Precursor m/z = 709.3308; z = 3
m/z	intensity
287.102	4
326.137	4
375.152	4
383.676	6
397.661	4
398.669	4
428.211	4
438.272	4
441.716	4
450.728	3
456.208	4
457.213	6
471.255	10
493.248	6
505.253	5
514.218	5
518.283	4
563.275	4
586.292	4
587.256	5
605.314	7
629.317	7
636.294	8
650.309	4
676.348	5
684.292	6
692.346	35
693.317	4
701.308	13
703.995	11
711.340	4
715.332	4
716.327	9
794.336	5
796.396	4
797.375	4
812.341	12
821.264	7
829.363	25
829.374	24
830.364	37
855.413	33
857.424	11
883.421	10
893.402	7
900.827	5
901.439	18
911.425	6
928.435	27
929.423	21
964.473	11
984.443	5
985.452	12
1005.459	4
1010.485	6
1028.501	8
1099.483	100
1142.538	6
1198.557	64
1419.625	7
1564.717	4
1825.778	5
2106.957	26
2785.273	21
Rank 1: QVKDN(+0.98)ENVVN(+0.98)EYSSELEK
How sure: highly likely, 95%
Could also be: none found
Modified residues: deamidation on N5 and deamidation on N10
Chemical formula: C89H140N22O38
Calculated monoisotopic mass: 2124.9699 Da
Error: +0.3 ppm
Explained intensity: 50%
Bonds covered: 11 of 17
Taxon: Homo sapiens
Stretches of unproven order: Q1-D4, E15-K18
Matched peaks:
287.102	4	?
326.137	4	?
375.152	4	?
383.676	6	?
397.661	4	?
398.669	4	?
428.211	4	y7++
438.272	4	?
441.716	4	?
450.728	3	?
456.208	4	b8-NH3++
457.213	6	?
471.255	10	b4
493.248	6	?
505.253	5	b9-H2O++
514.218	5	?
518.283	4	y4
563.275	4	?
586.292	4	b5
587.256	5	?
605.314	7	y5
629.317	7	?
636.294	8	b11++
650.309	4	?
676.348	5	?
684.292	6	?
692.346	35	y6
693.317	4	?
701.308	13	?
703.995	11	?
711.340	4	?
715.332	4	b6
716.327	9	?
794.336	5	?
796.396	4	?
797.375	4	?
812.341	12	b7-NH3
821.264	7	?
829.363	25	?
829.374	24	b7
830.364	37	?
855.413	33	y7
857.424	11	?
883.421	10	?
893.402	7	?
900.827	5	?
901.439	18	?
911.425	6	b8-NH3
928.435	27	b8
929.423	21	?
964.473	11	?
984.443	5	y8
985.452	12	?
1005.459	4	?
1010.485	6	b9-NH3
1028.501	8	?
1099.483	100	y9
1142.538	6	b10
1198.557	64	y10
1419.625	7	?
1564.717	4	?
1825.778	5	?
2106.957	26	?
2785.273	21	?

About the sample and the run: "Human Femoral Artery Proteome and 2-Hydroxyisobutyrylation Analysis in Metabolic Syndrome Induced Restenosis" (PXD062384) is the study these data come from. The sample originates from Homo sapiens. The study examines how metabolic syndrome relates to restenosis after stenting in peripheral arterial disease, profiling the proteome and lysine 2-hydroxyisobutyrylation (Khib) in human femoral artery tissue. Whole-proteome and Khib-modified peptide analyses were performed on restenotic vessels from patients with and without metabolic syndrome. Enzymatic digestion was performed using trypsin. Measured on timsTOF Pro. These are deconvoluted peaks, so an ion of higher charge, the precursor included, can appear at its 1+ m/z.